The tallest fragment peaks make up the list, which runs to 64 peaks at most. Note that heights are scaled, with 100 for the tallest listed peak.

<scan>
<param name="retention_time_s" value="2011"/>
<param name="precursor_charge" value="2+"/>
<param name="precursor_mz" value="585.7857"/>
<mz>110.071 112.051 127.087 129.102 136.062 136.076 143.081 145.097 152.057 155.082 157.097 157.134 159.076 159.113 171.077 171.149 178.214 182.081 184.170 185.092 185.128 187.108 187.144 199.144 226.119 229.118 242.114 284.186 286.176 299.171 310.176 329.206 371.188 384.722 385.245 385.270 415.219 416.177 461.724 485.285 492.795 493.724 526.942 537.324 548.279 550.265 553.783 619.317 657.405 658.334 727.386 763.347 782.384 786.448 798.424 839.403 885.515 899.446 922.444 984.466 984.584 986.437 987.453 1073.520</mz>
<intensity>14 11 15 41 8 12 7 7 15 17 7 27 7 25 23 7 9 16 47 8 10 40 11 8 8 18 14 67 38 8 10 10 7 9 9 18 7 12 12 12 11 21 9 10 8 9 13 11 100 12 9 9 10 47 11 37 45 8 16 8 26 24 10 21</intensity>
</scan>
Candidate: ALM[Oxidation]GYATHKY [high]
Precursor mass error: +2.5 ppm
Matched intensity: 22%
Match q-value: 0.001
From protein: Interferon alpha-inducible protein 6 (IFI6, P09912)
Residues: 113-122
Taxon: Homo sapiens
Residues the ladder does not order: T7-H8
Labelled peaks: 110.071 Imm-H, 136.076 Imm-Y, 157.134 a(2), 182.081 y(1), 185.128 b(2), 310.176 y(2), 461.724 y(8)-CH4SO 2+, 493.724 y(8) 2+, 548.279 y(4), 550.265 y(9) 2+, 553.783 p-CH4SO 2+, 619.317 y(5), 782.384 y(6), 839.403 y(7), 922.444 y(8)-CH4SO, 986.437 y(8)

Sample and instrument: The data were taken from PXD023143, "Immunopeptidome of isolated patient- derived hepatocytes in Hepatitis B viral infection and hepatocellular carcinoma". Sample: Homo sapiens. Sample details: extract: HLA-I bound peptides (immunoprecipitation). No protease was used to prepare these peptides. Instrument used: Orbitrap Fusion Lumos. Fragmentation used: HCD.